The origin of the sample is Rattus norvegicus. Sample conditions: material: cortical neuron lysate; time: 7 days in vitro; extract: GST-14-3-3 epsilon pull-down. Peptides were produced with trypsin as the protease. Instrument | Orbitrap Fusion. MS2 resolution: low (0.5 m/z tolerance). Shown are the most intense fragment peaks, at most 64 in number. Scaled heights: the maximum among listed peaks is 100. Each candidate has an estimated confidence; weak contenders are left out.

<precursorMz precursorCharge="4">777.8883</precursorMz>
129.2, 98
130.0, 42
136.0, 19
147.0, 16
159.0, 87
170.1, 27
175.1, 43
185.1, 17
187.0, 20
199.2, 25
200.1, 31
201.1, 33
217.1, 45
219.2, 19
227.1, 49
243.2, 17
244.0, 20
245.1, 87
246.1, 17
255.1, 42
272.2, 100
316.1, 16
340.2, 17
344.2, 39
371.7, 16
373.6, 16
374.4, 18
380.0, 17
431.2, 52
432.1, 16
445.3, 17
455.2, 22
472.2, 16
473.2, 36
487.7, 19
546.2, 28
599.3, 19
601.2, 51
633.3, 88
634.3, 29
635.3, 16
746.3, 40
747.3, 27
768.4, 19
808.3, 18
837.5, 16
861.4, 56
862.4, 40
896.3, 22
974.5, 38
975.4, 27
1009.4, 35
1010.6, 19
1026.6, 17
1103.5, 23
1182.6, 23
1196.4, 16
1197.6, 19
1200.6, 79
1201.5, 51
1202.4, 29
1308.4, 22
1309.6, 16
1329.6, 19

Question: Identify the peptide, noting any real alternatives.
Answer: WINAGHEEEELKPFVEPELDISDQKR (prob. 0.99)

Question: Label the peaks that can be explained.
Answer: immonium W (159.0), y1 (175.1), b4++ (243.2), a2 (272.2), b6++ (340.2), y3 (431.2), y3 M+1 (432.1), y8++ (487.7), y4 (546.2), y5 (633.3), y5 M+1 (634.3), y6 (746.3), b7 (808.3), y7 (861.4), y7 M+1 (862.4), y8 (974.5), y8 M+1 (975.4), y9 (1103.5), y10 (1200.6), y10 M+1 (1201.5), b11 (1308.4), y11 (1329.6)

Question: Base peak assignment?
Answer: It is a2 at m/z 272.2: the first 2 residues (WI), charge 1+, minus CO.

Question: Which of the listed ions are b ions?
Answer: b4, b6, b7 and b11.